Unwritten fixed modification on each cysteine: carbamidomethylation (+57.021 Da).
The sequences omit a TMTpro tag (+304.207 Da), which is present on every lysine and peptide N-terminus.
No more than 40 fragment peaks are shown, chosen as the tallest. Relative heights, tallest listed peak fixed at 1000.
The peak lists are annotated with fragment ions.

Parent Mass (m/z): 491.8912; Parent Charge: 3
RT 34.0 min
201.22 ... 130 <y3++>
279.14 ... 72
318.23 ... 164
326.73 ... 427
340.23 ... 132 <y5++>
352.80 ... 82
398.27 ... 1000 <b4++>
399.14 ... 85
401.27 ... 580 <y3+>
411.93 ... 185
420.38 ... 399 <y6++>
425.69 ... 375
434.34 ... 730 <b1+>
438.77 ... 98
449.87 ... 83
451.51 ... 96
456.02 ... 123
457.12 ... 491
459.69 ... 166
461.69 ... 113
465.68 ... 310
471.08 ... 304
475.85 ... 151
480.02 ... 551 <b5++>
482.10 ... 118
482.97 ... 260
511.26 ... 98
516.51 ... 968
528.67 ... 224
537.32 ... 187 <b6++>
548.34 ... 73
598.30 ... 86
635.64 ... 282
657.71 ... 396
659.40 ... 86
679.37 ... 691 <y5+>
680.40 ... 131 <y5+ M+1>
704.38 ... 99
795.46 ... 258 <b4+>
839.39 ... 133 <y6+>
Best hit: ESNCYDPER 99%
Modifications: only the fixed ones
Chemical formula: C54[13C]7H93N15[15N]2O23S
Precursor mass error: -0.6 ppm
Intensity explained: 45%
Cleavages seen: 5 of 8
Observed mass: 1472.652 Da

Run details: Taxon: Mus musculus. Sample conditions: material: retina; mixed conditions: nine mouse strains at 4, 12 and 18 months, both sexes, plus pooled carrier channel. The peptides result from digestion with trypsin. Fragmentation: CID; instrument: Orbitrap Eclipse. Low-resolution MS/MS; allow 0.5 m/z on fragment masses.